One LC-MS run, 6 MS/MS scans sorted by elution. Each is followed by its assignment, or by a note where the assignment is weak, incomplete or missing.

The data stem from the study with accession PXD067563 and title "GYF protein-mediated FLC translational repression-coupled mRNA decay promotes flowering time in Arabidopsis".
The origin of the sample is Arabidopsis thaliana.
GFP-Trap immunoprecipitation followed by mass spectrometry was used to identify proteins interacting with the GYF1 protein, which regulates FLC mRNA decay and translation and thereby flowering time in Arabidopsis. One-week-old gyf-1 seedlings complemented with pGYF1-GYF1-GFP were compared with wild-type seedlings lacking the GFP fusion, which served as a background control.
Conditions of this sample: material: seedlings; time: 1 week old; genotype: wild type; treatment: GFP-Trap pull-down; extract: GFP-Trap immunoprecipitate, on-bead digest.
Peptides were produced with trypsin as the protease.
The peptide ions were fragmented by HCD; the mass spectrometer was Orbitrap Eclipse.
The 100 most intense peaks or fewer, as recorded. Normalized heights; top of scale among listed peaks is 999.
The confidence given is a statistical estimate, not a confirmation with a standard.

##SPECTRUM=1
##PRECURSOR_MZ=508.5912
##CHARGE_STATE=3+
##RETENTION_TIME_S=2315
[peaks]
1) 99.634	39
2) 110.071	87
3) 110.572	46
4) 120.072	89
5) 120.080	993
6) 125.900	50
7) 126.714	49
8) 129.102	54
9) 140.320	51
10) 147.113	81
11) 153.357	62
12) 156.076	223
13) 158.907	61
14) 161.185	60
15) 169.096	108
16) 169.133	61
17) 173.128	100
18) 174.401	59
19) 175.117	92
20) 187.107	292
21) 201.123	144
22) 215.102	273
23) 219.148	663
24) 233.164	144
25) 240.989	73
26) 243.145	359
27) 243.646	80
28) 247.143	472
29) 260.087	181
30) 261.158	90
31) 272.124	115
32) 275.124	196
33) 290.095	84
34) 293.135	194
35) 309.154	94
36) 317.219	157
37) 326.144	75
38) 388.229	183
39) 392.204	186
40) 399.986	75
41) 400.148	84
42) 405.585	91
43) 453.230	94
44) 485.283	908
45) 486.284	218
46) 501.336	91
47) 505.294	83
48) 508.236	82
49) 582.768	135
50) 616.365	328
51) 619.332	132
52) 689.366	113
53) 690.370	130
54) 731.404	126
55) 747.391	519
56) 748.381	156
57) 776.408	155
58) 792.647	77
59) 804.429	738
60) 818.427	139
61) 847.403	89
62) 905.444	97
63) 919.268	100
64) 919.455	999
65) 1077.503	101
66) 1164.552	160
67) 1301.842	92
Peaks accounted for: y1 (156.076); y2 (293.135); y3 (392.204); y4 (505.294); y5 (619.332); y6 (690.370); y7 (747.391); y8 (818.427); y9^2 (453.230); y11 (1077.503); y12 (1164.552); y12^2 (582.768); b2 (247.143); b10 (905.444); y2-18 (275.124); a2 (219.148); internal SGD (260.087); imm. H (110.071); imm. F (120.080)
Matches:
* VFLSGDSAGANIVHH (very high, 99%)
Modifications: none
Matched intensity: 38%
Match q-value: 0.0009
Specificity: one end was not made by the enzyme

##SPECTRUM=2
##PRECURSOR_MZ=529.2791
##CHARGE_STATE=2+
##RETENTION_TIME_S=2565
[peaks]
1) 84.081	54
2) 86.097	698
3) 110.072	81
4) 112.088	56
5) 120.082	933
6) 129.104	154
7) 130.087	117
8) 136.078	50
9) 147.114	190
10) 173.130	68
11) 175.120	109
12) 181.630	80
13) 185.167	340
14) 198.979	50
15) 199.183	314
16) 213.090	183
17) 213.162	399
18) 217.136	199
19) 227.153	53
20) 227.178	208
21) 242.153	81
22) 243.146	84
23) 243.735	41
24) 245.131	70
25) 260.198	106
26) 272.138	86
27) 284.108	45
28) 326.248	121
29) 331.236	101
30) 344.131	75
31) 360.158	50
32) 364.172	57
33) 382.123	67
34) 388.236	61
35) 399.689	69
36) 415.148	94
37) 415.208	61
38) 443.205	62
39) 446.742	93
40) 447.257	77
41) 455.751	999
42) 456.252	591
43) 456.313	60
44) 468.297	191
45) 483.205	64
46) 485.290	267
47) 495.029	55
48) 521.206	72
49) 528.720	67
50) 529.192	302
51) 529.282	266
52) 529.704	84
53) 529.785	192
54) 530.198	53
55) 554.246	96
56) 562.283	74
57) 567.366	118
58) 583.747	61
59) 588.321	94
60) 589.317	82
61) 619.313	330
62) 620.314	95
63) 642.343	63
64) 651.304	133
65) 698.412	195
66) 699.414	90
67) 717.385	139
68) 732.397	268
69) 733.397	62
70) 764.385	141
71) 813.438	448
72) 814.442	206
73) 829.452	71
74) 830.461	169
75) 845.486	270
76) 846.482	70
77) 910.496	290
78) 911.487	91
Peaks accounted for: y1 (147.114); y2 (260.198); y3 (331.236); y4 (468.297); y5 (567.366); y6 (698.412); y7 (813.438); y8 (910.496); y8^2 (455.751); b2 (245.131); b3 (360.158); b6^2 (364.172); b7^2 (399.689); y1-18 (129.104); y1-17 (130.087); y8-18^2 (446.742); a2 (217.136); parent^2 (529.282); internal PD (213.090); internal PDM (344.131); internal DMVH (483.205); imm. K-17 (84.081); imm. L/I (86.097); imm. H (110.072); imm. F (120.082); y8^2 iso1 (456.252); parent^2 iso1 (529.785); y6 iso1 (699.414); y7 iso1 (814.442)
Matches:
* FPDMVHALK (very high, 99%)
Modifications: none
Matched intensity: 54%
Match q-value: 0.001

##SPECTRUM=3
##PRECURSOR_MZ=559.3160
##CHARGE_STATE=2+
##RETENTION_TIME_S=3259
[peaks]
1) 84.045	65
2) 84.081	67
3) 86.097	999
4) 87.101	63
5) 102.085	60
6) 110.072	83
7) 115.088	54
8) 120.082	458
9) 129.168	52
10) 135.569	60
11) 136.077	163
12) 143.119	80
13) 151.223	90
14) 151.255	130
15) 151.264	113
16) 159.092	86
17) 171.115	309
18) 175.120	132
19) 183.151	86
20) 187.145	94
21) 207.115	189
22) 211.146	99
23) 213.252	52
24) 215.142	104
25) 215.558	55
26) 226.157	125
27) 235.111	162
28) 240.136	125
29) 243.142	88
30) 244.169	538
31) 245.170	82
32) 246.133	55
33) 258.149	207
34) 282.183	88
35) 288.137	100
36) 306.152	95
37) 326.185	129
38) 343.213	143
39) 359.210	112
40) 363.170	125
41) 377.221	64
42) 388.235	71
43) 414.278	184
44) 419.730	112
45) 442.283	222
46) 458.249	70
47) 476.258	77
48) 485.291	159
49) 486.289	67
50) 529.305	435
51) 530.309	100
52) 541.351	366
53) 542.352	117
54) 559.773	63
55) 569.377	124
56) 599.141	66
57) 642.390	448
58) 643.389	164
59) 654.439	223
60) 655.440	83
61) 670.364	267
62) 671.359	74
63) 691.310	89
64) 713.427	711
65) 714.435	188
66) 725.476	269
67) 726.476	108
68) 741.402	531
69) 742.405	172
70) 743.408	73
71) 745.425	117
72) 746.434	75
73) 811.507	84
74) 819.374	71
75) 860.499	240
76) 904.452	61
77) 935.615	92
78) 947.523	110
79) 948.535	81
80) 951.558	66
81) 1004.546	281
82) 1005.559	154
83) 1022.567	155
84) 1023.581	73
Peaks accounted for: y2 (244.169); y4 (414.278); y5 (529.305); y6 (642.390); y7 (713.427); y8 (860.499); y9 (947.523); y10 (1004.546); b2 (171.115); b3 (258.149); b5 (476.258); y2-18 (226.157); b3-18 (240.136); b5-18 (458.249); a2 (143.119); internal LP-28 (183.151); internal SF-28 (207.115); internal LP (211.146); internal SF (235.111); internal GSFA (363.170); imm. K-17 (84.081); imm. L/I (86.097); imm. F (120.082); imm. L/I iso1 (87.101); y2 iso1 (245.170); y5 iso1 (530.309); y6 iso1 (643.389); y7 iso1 (714.435); y10 iso1 (1005.559)
Matches:
* LGSFALN[Deamidated]GLPK (very high, 99%)
Modifications: deamidation on N7
Matched intensity: 52%
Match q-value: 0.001

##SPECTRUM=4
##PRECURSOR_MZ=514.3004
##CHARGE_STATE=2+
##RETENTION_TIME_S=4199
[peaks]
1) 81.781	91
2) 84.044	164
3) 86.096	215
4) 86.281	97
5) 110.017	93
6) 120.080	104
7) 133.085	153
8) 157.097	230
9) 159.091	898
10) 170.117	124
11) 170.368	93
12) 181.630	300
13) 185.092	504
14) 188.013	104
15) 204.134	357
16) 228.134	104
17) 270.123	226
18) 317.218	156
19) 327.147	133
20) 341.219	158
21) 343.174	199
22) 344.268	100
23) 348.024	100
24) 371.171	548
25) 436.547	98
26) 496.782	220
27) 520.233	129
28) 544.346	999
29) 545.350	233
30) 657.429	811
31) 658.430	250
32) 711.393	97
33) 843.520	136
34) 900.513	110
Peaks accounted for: y2 (204.134); y3 (317.218); y6 (544.346); y7 (657.429); b2 (185.092); b3 (371.171); a2 (157.097); a3 (343.174); internal IGG (228.134); internal IGGL (341.219); imm. L/I (86.096); imm. W (159.091); y6 iso1 (545.350); y7 iso1 (658.430)
Matches:
* [Delta:H(2)C(2)]-TGWIGGLLGK (moderate, 65%)
* [Delta:H(2)C(2)]-TGWLGGLLGK (very low, 20%)
Leucine and isoleucine cannot be told apart here.

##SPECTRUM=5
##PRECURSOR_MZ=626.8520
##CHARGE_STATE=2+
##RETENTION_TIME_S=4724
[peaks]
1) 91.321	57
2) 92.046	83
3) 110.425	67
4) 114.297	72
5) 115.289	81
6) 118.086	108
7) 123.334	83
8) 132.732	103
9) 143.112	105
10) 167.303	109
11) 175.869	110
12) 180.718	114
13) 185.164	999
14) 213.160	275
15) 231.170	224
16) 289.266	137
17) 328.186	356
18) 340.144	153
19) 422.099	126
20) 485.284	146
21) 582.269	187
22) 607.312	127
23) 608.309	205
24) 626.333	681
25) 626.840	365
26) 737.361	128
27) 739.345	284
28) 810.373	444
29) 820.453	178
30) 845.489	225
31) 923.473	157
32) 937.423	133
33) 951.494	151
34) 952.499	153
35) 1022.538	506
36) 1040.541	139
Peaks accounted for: y1 (118.086); y2 (231.170); y9 (1040.541); b2 (213.160); b3 (328.186); b7 (820.453); b8 (951.494); b9 (1022.538); a2 (185.164); internal HMA (340.144); b8 iso1 (952.499)
Matches:
* VLDLIEHMALV (very high, 99%)
Modifications: none
Matched intensity: 43%
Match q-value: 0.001
Specificity: one end was not made by the enzyme

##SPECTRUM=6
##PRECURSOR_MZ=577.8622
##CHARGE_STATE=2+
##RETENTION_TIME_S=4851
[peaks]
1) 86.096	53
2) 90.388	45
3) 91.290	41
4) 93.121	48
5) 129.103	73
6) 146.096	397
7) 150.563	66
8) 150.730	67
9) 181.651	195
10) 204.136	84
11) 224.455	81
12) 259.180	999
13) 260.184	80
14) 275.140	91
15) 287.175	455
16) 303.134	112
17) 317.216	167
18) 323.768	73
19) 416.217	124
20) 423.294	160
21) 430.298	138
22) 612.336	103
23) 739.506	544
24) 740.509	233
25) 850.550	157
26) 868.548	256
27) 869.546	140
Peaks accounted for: y2 (204.136); y3 (317.216); y4 (430.298); y7 (739.506); y8 (868.548); b2 (287.175); b3 (416.217); b5 (612.336); y1-18 (129.103); a2 (259.180); internal PVLL (423.294); imm. L/I (86.096); a2 iso1 (260.184); y7 iso1 (740.509); y8 iso1 (869.546)
Matches:
* [Delta:H(2)C(2)]-IFEPVLLLGK (high, 85%)
Modifications: an acetaldehyde adduct on the N-terminus
Matched intensity: 72%
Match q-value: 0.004